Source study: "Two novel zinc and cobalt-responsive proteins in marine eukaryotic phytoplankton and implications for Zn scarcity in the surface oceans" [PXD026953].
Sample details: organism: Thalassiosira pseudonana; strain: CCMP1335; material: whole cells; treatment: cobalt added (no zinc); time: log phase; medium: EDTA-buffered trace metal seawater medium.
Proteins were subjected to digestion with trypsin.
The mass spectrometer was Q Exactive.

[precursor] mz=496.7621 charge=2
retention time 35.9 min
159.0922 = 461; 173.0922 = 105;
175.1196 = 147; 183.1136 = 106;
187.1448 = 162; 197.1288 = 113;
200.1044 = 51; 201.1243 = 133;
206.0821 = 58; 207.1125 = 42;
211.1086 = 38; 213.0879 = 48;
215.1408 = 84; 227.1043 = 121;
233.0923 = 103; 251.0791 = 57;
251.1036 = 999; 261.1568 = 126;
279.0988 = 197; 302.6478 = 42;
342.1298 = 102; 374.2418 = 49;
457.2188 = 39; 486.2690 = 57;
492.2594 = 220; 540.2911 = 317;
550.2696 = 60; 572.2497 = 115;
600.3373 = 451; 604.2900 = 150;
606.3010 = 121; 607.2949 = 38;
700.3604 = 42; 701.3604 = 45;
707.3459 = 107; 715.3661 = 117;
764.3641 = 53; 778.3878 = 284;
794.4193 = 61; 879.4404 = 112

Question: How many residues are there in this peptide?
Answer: 9 amino acid residues.

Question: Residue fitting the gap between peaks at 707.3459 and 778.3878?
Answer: The residue matching the gap of 71.0419 is alanine (A), residue mass 71.0371.

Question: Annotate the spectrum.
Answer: 175.1196 y1 +R, 492.2594 y4 +PYG, 606.3010 y5 +N, 707.3459 y6 +T, 778.3878 y7 +A, 879.4404 y8 +T, 215.1408 b2 +LT, 197.1288 b2-H2O, 187.1448 a2

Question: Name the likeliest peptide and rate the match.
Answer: LTATNPYGR (prob. 0.99)

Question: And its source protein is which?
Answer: UDP-glucose 4-epimerase (GALE1, B5YNV2, Thalassiosira pseudonana), residues 159 to 167; number of other genes with the same peptide: 1.